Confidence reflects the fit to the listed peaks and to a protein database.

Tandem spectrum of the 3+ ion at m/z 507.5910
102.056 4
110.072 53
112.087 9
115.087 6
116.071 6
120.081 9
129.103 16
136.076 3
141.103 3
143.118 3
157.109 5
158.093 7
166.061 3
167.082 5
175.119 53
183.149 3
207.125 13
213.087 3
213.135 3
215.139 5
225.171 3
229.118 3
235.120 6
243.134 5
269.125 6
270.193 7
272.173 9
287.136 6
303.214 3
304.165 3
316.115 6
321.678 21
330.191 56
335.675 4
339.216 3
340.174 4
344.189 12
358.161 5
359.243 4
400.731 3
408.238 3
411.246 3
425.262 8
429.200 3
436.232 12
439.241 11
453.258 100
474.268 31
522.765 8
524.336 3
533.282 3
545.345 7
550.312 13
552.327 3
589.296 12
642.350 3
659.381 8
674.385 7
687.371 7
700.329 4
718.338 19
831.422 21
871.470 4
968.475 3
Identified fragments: y1 175.119; y2 303.214; y5 659.381; y5^2 330.191; y7 871.470; y7^2 436.232; y1-H2O 157.109; y1-NH3 158.093; y5-NH3 642.350; y5-NH3^2 321.678; b3-H3PO4 340.174; b4-H3PO4 439.241; b5-H3PO4 552.327; immonium E 102.056; immonium R-NH3 112.087
Interpretation: RNS(+79.97)VIPDLNEKR
Probability correct: 0.98
Runners-up: none found
Precursor error: +0.2 ppm
Matched intensity: 30%
Bond coverage: 4 of 11
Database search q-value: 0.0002
Protein match: Acetyl-CoA carboxylase (NCU08535, Q7SBL5)
Order taken from the database: R1-I5, P6-D7, L8-E10

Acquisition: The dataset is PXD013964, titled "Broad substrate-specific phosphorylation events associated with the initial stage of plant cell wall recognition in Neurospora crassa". Sample species: Neurospora crassa. Conditions of this sample: strain: FGSC 2489; genotype: wild type; medium: Vogel's salts, pre-grown on 2% sucrose; treatment: D-galacturonic acid + L-rhamnose; dose: 1 mM each; time: 2 minute; extract: IMAC phosphopeptide enrichment. Digested with trypsin. The measurements were made on Q Exactive.